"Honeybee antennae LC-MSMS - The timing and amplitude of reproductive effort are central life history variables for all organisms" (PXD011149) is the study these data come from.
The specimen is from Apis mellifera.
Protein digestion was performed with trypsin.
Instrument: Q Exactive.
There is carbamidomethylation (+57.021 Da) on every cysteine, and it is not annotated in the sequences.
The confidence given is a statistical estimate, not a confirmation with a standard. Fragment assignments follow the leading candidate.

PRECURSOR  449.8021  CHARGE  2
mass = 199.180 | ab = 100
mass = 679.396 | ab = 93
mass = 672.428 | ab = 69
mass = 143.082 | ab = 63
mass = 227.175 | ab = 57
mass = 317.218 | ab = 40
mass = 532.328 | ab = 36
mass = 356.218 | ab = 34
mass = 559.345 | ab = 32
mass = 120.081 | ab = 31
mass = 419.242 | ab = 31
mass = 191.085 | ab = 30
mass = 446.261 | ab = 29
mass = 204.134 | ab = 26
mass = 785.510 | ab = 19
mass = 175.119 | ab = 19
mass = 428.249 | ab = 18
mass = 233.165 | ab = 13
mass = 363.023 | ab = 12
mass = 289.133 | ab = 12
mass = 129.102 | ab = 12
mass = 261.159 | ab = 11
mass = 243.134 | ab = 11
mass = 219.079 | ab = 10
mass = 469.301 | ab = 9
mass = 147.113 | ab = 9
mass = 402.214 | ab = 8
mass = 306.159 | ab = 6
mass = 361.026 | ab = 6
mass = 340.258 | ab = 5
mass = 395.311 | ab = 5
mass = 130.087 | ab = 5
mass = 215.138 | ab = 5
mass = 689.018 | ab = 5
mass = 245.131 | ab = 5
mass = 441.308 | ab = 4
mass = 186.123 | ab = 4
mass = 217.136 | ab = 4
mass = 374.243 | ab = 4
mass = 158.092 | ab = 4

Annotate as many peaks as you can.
[(147.113, "y_1 +K"), (204.134, "y_2 +G"), (317.218, "y_3 +L"), (446.261, "y_4 +E"), (559.345, "y_5 +I"), (672.428, "y_6 +L"), (785.510, "y_7 +L"), (227.175, "b_2 +IL"), (340.258, "b_3 +L"), (129.102, "y_1-18"), (130.087, "y_1-17"), (186.123, "y_2-18"), (428.249, "y_4-18"), (199.180, "a_2"), (215.138, "int IE-28"), (243.134, "int IE"), (356.218, "int LIE"), (469.301, "int LLIE")]

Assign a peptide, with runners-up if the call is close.
ILLIELGK - 99%

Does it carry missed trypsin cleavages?
No missed sites.

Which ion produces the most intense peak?
The ion at m/z 199.180 is a_2, corresponding to the first 2 residues (IL), charge 1+, minus CO.